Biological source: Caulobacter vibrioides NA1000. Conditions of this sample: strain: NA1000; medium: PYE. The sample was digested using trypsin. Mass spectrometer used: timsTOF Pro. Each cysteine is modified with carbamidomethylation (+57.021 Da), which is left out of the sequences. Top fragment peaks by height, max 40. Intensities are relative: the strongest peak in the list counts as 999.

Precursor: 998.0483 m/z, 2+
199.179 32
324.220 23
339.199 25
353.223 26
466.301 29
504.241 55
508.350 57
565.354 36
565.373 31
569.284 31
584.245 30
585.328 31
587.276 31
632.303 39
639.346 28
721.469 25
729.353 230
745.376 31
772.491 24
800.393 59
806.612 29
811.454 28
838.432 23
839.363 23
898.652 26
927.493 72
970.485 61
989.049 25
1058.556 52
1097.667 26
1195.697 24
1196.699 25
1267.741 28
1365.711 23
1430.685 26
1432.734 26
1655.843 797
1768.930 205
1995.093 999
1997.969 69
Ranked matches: {"LLLPAGPTYVGLAPGAGGQDK": "90%"}
Mods: none
Molecular formula: C91H147N23O27
Calculated mass: 1994.0837 Da
Precursor mass error: -0.8 ppm
Share of listed intensity explained: 76%
Bond coverage: 9 of 20
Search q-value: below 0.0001
From protein: ADP-heptose LPS heptosyltransferase (CCNA_01930, A0A0H3C9G5)
Location: 161-181
Neutral mass: 1994.082 Da
Specificity: one end was not made by the enzyme
Peaks accounted for: y5 at 504.241, y7 at 632.303, y8 at 729.353, y9 at 800.393, y11 at 970.485, y18 at 1655.843, y19 at 1768.930, b5 at 508.350, b6 at 565.373, b12 at 1195.697, a2 at 199.179, precursor-H2O²⁺ at 989.049, precursor at 1995.093, b12 M+1 at 1196.699